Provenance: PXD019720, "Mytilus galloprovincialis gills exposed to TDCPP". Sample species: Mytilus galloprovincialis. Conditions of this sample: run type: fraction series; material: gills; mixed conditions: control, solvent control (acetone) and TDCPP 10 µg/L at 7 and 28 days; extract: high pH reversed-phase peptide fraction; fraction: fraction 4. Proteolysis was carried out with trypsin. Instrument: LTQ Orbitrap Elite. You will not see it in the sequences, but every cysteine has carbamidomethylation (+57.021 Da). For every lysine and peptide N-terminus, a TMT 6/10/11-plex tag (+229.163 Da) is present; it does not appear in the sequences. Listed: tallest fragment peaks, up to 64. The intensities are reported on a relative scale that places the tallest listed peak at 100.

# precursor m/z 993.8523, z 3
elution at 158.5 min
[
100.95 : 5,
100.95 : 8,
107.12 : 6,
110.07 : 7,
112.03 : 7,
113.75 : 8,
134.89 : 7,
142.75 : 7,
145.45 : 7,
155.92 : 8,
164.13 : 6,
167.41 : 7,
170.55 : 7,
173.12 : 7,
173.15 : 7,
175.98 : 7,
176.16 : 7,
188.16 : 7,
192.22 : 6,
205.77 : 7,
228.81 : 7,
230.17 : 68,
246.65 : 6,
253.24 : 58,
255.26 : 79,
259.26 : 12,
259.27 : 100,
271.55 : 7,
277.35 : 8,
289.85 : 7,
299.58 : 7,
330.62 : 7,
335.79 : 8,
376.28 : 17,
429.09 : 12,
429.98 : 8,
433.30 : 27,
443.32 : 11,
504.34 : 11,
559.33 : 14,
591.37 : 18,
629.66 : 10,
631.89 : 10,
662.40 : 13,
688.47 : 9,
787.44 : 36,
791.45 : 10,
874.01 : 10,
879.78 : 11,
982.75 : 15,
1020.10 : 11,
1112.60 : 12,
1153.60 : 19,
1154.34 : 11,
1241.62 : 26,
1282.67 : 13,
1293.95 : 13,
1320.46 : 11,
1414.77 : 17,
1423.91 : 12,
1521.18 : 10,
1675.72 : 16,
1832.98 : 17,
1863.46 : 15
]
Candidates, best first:
#1 ISELDDRAEALQQGASQFEASAGK, probable
Modified residues: only the fixed ones | Calculated mass: 2978.5351 Da | Intensity explained: 28% | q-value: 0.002 | Species: Mytilus galloprovincialis | Precursor neutral mass: 2978.535 Da | Residues whose order the peaks leave open: I1-E3, L4-D5, D6-A15, S16-F18
Identified fragments: whole tag (230.17) | b5 (787.44) | y2 (433.30) | b9-NH3 (1241.62) | y9 (1153.60) | y4 (591.37) | y1 (376.28) | b3 (559.33) | y5 (662.40) | b8-NH3 (1112.60) | y3 (504.34) | y6 (791.45)